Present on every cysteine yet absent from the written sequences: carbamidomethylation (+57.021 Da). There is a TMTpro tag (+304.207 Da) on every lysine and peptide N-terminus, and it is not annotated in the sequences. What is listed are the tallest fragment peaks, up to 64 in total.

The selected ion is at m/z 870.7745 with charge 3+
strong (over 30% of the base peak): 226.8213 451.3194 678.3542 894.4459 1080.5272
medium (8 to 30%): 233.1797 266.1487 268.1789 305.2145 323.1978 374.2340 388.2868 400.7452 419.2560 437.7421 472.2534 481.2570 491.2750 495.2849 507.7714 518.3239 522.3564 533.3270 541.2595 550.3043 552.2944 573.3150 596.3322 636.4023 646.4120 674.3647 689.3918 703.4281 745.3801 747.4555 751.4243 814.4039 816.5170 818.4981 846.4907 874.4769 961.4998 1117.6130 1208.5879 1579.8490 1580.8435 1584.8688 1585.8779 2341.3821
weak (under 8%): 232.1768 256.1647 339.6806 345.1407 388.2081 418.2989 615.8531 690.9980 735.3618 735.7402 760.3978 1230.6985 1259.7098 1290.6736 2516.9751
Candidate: NVCPVSAADAIQWGYTGPMLR [99%]
Modified residues: only the fixed ones
Molecular formula: C109[13C]7H181N29[15N]2O33S2
Theoretical neutral mass: 2609.3055 Da
Mass error: -1.5 ppm
Matched intensity: 29%
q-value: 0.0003
Species: Bdellovibrio bacteriovorus
Precursor neutral mass: 2609.302 Da
Peak annotations: 305.21 tag ion, 345.14 internal-SAAD, 419.26 b_1, 518.32 b_2, 541.26 internal-PVSAAD, 573.32 y_5, 674.36 y_6, 678.35 b_3, 874.48 b_5, 894.45 y_8, 961.50 b_6, 1080.53 y_9, 1208.59 y_10

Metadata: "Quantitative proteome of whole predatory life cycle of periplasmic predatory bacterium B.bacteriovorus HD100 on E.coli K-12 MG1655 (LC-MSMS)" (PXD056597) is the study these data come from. This sample is of Bdellovibrio bacteriovorus HD100 origin. The sample: strain: HD100 and K-12 MG1655; material: cell pellet; genotype: wild type; medium: Ca/HEPES buffer. Protease: trypsin. Which instrument? Orbitrap Fusion Lumos.